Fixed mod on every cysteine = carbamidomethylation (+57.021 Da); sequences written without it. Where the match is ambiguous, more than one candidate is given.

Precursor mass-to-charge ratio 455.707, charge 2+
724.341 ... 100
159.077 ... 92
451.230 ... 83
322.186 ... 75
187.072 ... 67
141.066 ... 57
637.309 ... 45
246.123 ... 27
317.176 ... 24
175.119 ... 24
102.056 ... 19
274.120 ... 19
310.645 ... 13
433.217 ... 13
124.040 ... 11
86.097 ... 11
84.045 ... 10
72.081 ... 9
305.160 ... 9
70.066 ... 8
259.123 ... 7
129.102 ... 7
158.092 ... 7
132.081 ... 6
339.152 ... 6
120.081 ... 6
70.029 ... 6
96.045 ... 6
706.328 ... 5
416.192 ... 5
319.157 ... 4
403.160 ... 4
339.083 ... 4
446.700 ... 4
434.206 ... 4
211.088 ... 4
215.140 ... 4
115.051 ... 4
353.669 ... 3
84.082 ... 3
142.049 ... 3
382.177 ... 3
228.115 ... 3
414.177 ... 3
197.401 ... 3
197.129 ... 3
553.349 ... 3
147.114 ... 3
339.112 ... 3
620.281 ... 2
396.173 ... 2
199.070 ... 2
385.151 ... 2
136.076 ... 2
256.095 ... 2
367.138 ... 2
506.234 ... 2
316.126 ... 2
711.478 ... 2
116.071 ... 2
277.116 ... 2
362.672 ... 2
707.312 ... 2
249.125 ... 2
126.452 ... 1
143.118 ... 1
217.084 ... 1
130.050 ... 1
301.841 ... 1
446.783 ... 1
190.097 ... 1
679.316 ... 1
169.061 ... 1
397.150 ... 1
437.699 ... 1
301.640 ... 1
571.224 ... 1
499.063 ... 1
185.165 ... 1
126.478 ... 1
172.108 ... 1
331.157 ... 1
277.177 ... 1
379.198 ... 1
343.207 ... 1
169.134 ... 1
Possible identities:
  GESWEFR: 0.99
Share of listed intensity explained: 72% | Backbone bonds with an ion: 5 of 6 | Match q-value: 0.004 | Protein: Amidohydrolase-related domain-containing protein (SMACR_09539, A0A8S9A0V4) | Location: 305-311 | Organism: Sordaria macrospora | Measured neutral mass: 909.399 Da | Specificity: one end was not made by the enzyme | Residues the ladder does not order: G1-E2
Fragment matches: 84.045: immonium E-H2O; 102.056: immonium E; 120.081: immonium F; 158.092: y1-NH3; 159.077: a2; 169.061: b2-H2O; 175.119: y1; 187.072: b2; 199.070: ES-H2O internal; 217.084: ES internal; 246.123: SW-CO internal; 249.125: EF-CO internal; 256.095: b3-H2O; 274.120: SW internal; 277.116: EF internal; 305.160: y2-NH3; 310.645: y4-NH3 2+; 319.157: y4 2+; 322.186: y2; 353.669: y5-H2O 2+; 362.672: y5 2+; 385.151: ESW-H2O internal; 403.160: ESW internal; 433.217: y3-H2O; 434.206: y3-NH3; 446.700: p-H2O 2+; 451.230: y3; 620.281: y4-NH3; 637.309: y4; 706.328: y5-H2O; 707.312: y5-NH3; 724.341: y5

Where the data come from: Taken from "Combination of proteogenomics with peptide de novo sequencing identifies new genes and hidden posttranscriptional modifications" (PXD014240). The analysed material came from Sordaria macrospora. Conditions of this sample: strain: R19027 (wild type); genotype: wild type; genome: PRJNA391581; material: mycelium; time: 7 days; medium: BMM liquid medium; method: trypsin digestion, pH 8. Enzymatic digestion was performed using trypsin.